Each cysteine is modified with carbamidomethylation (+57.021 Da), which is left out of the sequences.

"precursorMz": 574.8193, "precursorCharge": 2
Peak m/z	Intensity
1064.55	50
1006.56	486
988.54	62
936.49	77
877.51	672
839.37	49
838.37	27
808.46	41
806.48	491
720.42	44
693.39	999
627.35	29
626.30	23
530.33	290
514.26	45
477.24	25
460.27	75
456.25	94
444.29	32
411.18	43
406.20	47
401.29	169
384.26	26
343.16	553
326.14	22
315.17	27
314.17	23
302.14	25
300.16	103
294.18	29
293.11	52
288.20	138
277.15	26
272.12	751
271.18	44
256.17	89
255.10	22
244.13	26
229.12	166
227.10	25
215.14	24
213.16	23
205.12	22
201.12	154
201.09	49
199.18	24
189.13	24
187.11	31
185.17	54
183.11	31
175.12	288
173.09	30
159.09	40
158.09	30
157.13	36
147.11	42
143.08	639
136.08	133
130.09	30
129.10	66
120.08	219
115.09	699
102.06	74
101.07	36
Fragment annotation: y1 175.12; y2 288.20; y3 401.29; y4 530.33; y5 693.39; y6 806.48; y7 877.51; y8 1006.56; b1 143.08; b2 272.12; b3 343.16; b4 456.25; y1-NH3 158.09; y2-NH3 271.18; y3-NH3 384.26; y8-H2O 988.54; a1 115.09; a2 244.13; a3 315.17; int EA-CO 173.09; int EA 201.09; int LY 277.15; int YE 293.11; int EAL 314.17; int LYE 406.20; int EALY 477.24; immonium E 102.06; immonium Y 136.08
Candidate sequences:
* [+43.0058]-VEALYELLR (almost certain, 99%)
PTMs: carbamylation on the N-terminus
Chemical formula: C52H85N13O16
Theoretical neutral mass: 1147.6237 Da
Share of listed intensity explained: 79%
Bonds covered: 8 of 8
Species: Homo sapiens
Neutral mass: 1147.624 Da
Order not fixed by the main ion series: none

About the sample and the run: Sample organism: Homo sapiens. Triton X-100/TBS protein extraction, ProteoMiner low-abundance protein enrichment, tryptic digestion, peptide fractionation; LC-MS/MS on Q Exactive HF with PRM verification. Experimental condition: material: bladder tissue; method: LC-MS/MS, Q Exactive HF. Digest: trypsin. The fragmentation method was HCD.